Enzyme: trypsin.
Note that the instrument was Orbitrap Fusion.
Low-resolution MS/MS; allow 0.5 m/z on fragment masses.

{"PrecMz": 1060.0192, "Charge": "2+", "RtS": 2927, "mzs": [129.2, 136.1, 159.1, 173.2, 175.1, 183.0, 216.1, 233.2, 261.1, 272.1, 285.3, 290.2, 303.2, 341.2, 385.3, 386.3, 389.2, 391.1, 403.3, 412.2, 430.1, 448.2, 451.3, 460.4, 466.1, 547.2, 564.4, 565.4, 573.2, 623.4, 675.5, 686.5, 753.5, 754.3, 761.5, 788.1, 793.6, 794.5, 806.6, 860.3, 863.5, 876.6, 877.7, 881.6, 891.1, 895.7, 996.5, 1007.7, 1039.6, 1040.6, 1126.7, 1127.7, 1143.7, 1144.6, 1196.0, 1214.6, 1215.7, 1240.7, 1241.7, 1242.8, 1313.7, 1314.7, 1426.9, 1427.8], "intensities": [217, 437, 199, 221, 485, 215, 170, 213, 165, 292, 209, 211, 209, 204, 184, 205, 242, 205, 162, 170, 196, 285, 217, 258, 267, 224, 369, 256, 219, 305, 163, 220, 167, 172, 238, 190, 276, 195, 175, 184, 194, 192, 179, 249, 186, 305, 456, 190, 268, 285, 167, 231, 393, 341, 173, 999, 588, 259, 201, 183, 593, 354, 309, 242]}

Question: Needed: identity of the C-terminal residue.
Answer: The residue is arginine (R).

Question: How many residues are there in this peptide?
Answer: Length: 19 residues.

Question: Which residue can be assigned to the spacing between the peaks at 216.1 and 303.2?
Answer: The gap comes to 87.1. The residue that fits is serine (S), residue mass 87.0.

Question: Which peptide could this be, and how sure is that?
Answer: SAGSYVQLVAFDEEYATLR - very high, 99%

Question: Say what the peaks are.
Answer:
- y(10), 1214.6
- y(11), 1313.7
- y(10) isotope, 1215.7
- y(1), 175.1
- y(8), 996.5
- Imm-Y, 136.1
- y(9), 1143.7
- y(11) isotope, 1314.7
- y(9) isotope, 1144.6
- y(12), 1426.9
- y(5), 623.4
- b(5)-H2O, 448.2
- b(5), 466.1
- y(4), 460.4
- b(6), 565.4
- y(7), 881.6
- y(3), 389.2
- y(12) isotope, 1427.8
- b(6)-H2O, 547.2
- b(4)-H2O, 285.3
- b(4), 303.2
- b(2), 159.1
- y(7)-H2O, 863.5
- b(8), 806.6
- b(3), 216.1
- b(7)-H2O, 675.5